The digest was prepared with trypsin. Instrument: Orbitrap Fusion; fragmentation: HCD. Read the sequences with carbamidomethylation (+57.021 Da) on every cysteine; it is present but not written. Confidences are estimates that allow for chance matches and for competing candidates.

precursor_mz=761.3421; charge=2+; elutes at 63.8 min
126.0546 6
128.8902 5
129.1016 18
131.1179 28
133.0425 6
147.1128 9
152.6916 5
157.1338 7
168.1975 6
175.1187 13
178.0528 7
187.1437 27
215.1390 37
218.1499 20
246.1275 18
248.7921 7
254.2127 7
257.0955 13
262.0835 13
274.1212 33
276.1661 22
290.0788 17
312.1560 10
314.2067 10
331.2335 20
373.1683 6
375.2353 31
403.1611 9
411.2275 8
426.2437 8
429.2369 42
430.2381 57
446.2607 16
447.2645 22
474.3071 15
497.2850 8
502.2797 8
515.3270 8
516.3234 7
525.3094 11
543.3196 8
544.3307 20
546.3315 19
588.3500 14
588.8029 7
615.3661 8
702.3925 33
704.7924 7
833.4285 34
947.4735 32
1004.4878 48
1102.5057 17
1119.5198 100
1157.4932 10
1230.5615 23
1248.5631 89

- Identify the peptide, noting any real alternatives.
  - LCEN[+0.9840]GNMNNVVTR 99%

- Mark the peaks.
  175.1187 y1 | 276.1661 y2 | 375.2353 y3 | 474.3071 y4 | 588.3500 y5 | 702.3925 y6 | 833.4285 y7 | 947.4735 y8 | 1004.4878 y9 | 1119.5198 y10 | 1248.5631 y11 | 704.7924 y12^2 | 274.1212 b2 | 403.1611 b3 | 1102.5057 y10-NH3 | 1230.5615 y11-H2O | 246.1275 a2 | 262.0835 internal CE-CO | 290.0788 internal CE | 133.0425 C(cam) immonium

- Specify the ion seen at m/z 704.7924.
  The ion y12^2 accounts for m/z 704.7924: the last 12 residues (CENGNMNNVVTR), charge 2+.